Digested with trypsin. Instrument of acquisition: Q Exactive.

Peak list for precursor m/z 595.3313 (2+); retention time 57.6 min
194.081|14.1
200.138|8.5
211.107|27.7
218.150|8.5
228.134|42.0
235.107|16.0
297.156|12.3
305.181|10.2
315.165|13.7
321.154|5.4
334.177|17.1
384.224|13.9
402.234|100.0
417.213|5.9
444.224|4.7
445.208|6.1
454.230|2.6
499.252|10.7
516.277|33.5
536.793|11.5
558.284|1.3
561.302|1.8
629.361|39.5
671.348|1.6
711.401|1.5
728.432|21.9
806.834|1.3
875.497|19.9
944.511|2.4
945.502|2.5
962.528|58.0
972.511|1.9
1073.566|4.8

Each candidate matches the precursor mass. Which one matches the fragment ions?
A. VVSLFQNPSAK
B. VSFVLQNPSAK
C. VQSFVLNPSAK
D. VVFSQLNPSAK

It's C: VQSFVLNPSAK.

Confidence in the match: almost certain
Peaks accounted for: 218.150 y2, 305.181 y3, 402.234 y4, 516.277 y5, 629.361 y6, 728.432 y7, 875.497 y8, 962.528 y9, 228.134 b2, 315.165 b3, 561.302 b5, 972.511 b9, 384.224 y4-18, 499.252 y5-17, 711.401 y7-17, 944.511 y9-18, 945.502 y9-17, 1073.566 y10-17, 536.793 y10-18^2, 211.107 b2-17, 297.156 b3-18, 444.224 b4-18, 445.208 b4-17, 200.138 a2, 235.107 internal SF, 334.177 internal SFV